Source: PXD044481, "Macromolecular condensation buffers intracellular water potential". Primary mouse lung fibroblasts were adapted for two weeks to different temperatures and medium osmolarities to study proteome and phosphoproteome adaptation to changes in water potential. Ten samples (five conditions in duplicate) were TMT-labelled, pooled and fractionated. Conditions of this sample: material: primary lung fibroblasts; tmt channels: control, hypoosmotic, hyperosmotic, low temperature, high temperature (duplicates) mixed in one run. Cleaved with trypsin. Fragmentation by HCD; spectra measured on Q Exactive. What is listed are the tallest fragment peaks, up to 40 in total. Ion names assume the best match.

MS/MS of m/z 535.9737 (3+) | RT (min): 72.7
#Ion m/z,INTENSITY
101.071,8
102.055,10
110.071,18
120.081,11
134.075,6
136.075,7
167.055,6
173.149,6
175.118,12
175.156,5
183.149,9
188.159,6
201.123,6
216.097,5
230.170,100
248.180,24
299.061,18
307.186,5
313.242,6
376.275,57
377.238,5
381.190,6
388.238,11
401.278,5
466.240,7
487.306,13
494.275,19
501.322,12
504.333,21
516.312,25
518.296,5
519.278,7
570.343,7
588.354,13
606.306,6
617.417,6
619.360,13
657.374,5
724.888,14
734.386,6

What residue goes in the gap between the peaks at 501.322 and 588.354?
The spacing of 87.032 matches serine (S), whose residue mass is 87.032.

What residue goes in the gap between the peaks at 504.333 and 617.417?
Difference 113.084, in line with leucine or isoleucine (L/I) (residue mass 113.084).

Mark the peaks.
376.28	y1
504.33	y2
617.42	y3
388.24	b2
501.32	b3
588.35	b4
487.31	y2-NH3
570.34	b4-H2O
657.37	b5-H2O
101.07	immonium Q
230.17	intact tag

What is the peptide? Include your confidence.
{"(+229.16)-ASLSSQADLQK(+229.16)": "90%"}

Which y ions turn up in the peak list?
y1, y2 and y3.

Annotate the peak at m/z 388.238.
The signal at m/z 388.238 is annotated b2: the first 2 residues (AS), charge 1+.

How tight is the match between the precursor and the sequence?
Error in ppm: -9.1 (calculated m/z 535.9786).